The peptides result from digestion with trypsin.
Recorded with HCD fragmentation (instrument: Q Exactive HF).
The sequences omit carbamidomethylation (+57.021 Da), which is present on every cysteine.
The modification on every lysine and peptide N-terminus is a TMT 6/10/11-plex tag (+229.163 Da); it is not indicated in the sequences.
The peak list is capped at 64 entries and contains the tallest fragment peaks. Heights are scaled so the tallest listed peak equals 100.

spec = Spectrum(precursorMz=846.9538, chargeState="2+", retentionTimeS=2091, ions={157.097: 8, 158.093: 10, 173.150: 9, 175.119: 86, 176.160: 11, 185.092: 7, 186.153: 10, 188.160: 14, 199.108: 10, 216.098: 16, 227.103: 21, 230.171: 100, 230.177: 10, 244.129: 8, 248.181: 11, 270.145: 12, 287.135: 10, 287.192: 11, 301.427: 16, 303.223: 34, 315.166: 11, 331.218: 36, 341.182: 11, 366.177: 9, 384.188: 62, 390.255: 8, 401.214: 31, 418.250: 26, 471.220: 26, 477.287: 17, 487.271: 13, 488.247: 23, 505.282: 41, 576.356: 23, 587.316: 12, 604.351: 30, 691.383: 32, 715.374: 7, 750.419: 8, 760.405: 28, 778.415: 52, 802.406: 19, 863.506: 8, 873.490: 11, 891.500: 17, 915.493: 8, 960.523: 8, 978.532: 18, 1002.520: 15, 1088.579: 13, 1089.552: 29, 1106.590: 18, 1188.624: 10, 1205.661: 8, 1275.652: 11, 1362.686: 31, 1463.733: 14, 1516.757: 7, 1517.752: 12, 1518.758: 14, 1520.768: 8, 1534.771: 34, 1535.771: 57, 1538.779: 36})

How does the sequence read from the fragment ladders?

With m/z 846.9538 and charge 2+, the precursor has a neutral mass of 1691.893 Da.

y series (read from the C-terminus; start 19.018, water plus a proton):
y1 175.119: +156.101 = R
y3 401.214: +226.095 = a gap that could be E + P
y4 488.247: +87.033 = S
y5 587.316: +99.069 = V
y6 715.374: +128.058 = Q
y7 802.406: +87.032 = S
y8 915.493: +113.087 = L/I
y9 1002.520: +87.027 = S
y10 1089.552: +87.032 = S
y11 1188.624: +99.072 = V
y12 1275.652: +87.028 = S
y13 1362.686: +87.034 = S
Remainder from the last y ion to MH+: 330.21 = T with the terminal +229.16

From the N-terminus, the b series, with one proton (1.007) as its origin:
b1 331.218: +330.211 = T with the terminal +229.16
b2 418.250: +87.032 = S
b3 505.282: +87.032 = S
b4 604.351: +99.069 = V
b5 691.383: +87.032 = S
b6 778.415: +87.032 = S
b7 891.500: +113.085 = L/I
b8 978.532: +87.032 = S
b9 1106.590: +128.058 = Q
b10 1205.661: +99.071 = V

These singly charged ions give only part of the sequence: TSSVSSLSQVS{226.095}R. L stands for leucine or isoleucine, which have the same mass.

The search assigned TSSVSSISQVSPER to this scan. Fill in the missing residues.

- PE: calculated 226.095, observed 226.095
The whole peptide comes to 1691.889 Da, against 1691.893 measured.

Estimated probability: 99%
Assigned peaks:
230.17	tag ion
175.12	y1
384.19	y3-NH3
778.42	b6
505.28	b3
331.22	b1
303.22	a1
691.38	b5
1362.69	y13
401.21	y3
604.35	b4
1089.55	y10
760.41	b6-H2O
471.22	y4-NH3
418.25	b2
576.36	a4
488.25	y4
227.10	PE internal
802.41	y7
978.53	b8
1106.59	b9
477.29	a3
891.50	b7
216.10	SQ internal
1002.52	y9
487.27	b3-H2O
1088.58	b9-H2O
587.32	y5
873.49	b7-H2O
1275.65	y12
315.17	SQV internal
199.11	PE-CO internal
287.14	y2-NH3
158.09	y1-NH3
1188.62	y11
960.52	b8-H2O
390.26	a2
915.49	y8
750.42	a6
1205.66	b10
157.10	SP-CO internal
863.51	a7
715.37	y6
185.09	SP internal